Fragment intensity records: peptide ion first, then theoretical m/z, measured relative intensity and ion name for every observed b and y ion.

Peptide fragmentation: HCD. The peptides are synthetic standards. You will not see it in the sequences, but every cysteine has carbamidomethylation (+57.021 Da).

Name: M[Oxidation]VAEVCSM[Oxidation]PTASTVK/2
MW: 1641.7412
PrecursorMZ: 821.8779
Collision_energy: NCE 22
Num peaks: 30
147.113 83 y1
246.181 49 y2
247.111 518 b2
318.148 497 b3
347.229 91 y3
434.261 199 y4
447.191 569 b4
505.298 70 y5
546.259 538 b5
549.252 25 y10^2
598.786 59 y11^2
606.346 13 y6
663.307 16 y12^2
698.826 250 y13^2
703.398 690 y7
706.290 147 b6
748.360 24 y14^2
793.322 89 b7
850.434 143 y8
937.466 388 y9
940.357 287 b8
1097.497 999 y10
1138.458 26 b10
1196.565 561 y11
1209.495 83 b11
1296.527 36 b12
1325.608 443 y12
1396.645 489 y13
1495.713 17 y14
1496.643 36 b14

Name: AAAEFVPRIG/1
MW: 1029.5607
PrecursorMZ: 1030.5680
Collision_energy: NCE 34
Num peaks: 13
143.081 132 b2
189.123 38 y2
214.119 305 b3
343.161 834 b4
442.277 852 y4
490.230 789 b5
541.346 217 y5
589.298 327 b6
688.414 999 y6
842.452 436 b8
888.494 73 y8
955.536 107 b9
959.531 37 y9

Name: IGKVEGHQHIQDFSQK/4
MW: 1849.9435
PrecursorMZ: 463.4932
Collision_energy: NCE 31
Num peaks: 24
147.113 610 y1
171.113 206 b2
275.171 57 y2
362.203 243 y3
409.891 138 b11^3
423.211 147 y10^3
448.234 142 b12^3
493.762 386 b9^2
501.754 139 y8^2
509.272 290 y4
518.255 43 y13^3
550.304 50 b10^2
560.953 111 y14^3
565.783 59 y9^2
579.960 999 y15^3
624.299 380 y5
634.313 62 y10^2
662.823 290 y11^2
671.847 146 b12^2
727.345 321 y12^2
752.357 246 y6
776.879 780 y13^2
865.441 124 y7
1002.500 73 y8

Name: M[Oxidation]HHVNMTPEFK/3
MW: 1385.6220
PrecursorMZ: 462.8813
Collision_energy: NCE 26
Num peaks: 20
147.113 290 y1
260.642 196 y4^2
261.118 64 b4^2
285.102 55 b2
294.181 470 y2
318.140 446 b5^2
383.660 239 b6^2
422.160 229 b3
434.184 195 b7^2
520.277 999 y4
521.229 85 b4
547.231 112 b9^2
551.771 97 y9^2
620.301 103 y10^2
621.324 258 y5
635.272 178 b5
752.365 155 y6
766.312 143 b6
866.408 76 y7
867.360 96 b7

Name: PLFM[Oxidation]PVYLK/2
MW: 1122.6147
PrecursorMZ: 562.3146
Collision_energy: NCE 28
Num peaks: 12
147.113 650 y1
211.144 999 b2
260.197 209 y2
358.213 203 b3
457.246 125 y7^2
505.248 271 b4
619.381 516 y5
701.369 123 b6
766.417 322 y6
864.432 256 b7
913.485 905 y7
1026.569 238 y8

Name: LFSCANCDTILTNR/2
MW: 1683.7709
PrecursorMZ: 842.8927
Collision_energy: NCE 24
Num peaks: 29
175.119 133 y1
261.160 391 b2
289.162 316 y2
348.192 188 b3
390.210 879 y3
503.294 999 y4
508.222 68 b4
553.767 22 y9^2
579.260 136 b5
589.285 33 y10^2
616.378 230 y5
669.300 323 y11^2
693.302 104 b6
712.816 875 y12^2
717.425 252 y6
786.351 245 y13^2
832.452 352 y7
853.333 50 b7
968.360 73 b8
992.483 490 y8
1069.408 85 b9
1106.526 711 y9
1177.563 567 y10
1182.492 137 b10
1295.576 97 b11
1337.594 225 y11
1396.624 32 b12
1424.626 507 y12
1571.694 14 y13

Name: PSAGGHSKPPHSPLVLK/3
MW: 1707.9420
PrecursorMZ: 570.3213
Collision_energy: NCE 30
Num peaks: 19
147.113 473 y1
185.092 268 b2
256.129 137 b3
260.197 166 y2
494.303 612 y9^2
507.231 105 b6
527.265 185 b11^2
569.402 114 y5
570.781 999 b12^2
656.434 99 y6
675.849 216 b14^2
722.358 218 b8
725.383 411 b15^2
727.417 128 y14^2
762.936 209 y15^2
781.926 188 b16^2
806.452 445 y16^2
890.546 114 y8
987.599 354 y9

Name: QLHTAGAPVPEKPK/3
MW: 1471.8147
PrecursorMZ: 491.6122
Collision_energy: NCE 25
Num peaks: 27
147.113 7 y1
242.150 7 b2
244.166 21 y2
299.682 285 y5^2
304.661 3 b6^2
340.180 64 b7^2
372.261 27 y3
379.209 10 b3
388.706 382 b8^2
397.742 109 y7^2
433.261 5 y8^2
438.240 28 b9^2
480.257 8 b4
497.290 2 y10^2
501.303 25 y4
547.814 3 y11^2
551.288 13 b11^2
551.294 13 b5
598.356 999 y5
608.315 32 b6
616.343 37 y12^2
679.352 482 b7
697.424 37 y6
776.405 2 b8
794.477 60 y7
875.473 67 b9
922.536 3 y9

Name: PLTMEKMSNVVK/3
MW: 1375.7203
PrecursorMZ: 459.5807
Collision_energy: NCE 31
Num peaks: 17
147.113 818 y1
173.128 67 y3^2
211.144 431 b2
246.181 279 y2
312.192 192 b3
403.234 124 y7^2
443.232 124 b4
533.275 272 y9^2
546.325 391 y5
566.280 269 b10^2
572.275 155 b5
583.799 999 y10^2
640.341 687 y11^2
677.365 487 y6
700.370 134 b6
805.460 203 y7
934.503 229 y8

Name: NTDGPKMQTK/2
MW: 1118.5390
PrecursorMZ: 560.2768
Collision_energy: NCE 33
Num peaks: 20
147.113 873 y1
216.098 610 b2
248.160 428 y2
331.125 91 b3
366.707 211 y6^2
376.219 131 y3
388.146 62 b4
395.218 918 y7^2
436.700 44 b8^2
452.731 466 y8^2
503.255 775 y9^2
507.260 271 y4
635.354 87 y5
732.407 454 y6
744.334 113 b7
789.429 999 y7
872.393 148 b8
904.456 856 y8
973.441 116 b9
1005.503 126 y9